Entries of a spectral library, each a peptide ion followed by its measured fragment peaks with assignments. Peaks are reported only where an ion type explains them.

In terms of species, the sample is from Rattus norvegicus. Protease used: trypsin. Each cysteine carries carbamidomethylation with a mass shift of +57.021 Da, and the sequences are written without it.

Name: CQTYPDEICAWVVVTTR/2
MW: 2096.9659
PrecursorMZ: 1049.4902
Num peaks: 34
133.0432 45 a1
136.0758 17 imm. Y
175.1192 20 y1
185.0922 3 internal PD-28
212.1030 5 internal QT-18
213.0873 20 internal PD
230.1136 5 internal QT
232.0749 5 internal CA
272.0700 28 b2-17
276.1665 8 y2
286.1547 3 internal WV
289.0967 86 b2
342.1299 28 internal PDE
372.1339 100 b3-18
373.1169 17 b3-17
377.2146 21 y3
390.1442 60 b3
418.1537 9 internal CAW
455.2142 10 internal PDEI
476.2838 15 y4
535.1960 8 b4-18
575.3516 22 y5
674.4178 13 y6
686.2801 6 internal PDEICA
860.4996 14 y7
931.5373 13 y8
1091.5652 29 y9
1204.6495 15 y10
1315.6819 5 y11-18
1333.6943 15 y11
1448.7145 7 y12
1545.7709 92 y13
1708.8234 8 y14
1709.8304 11 y14 M+1
Conf.: 0.99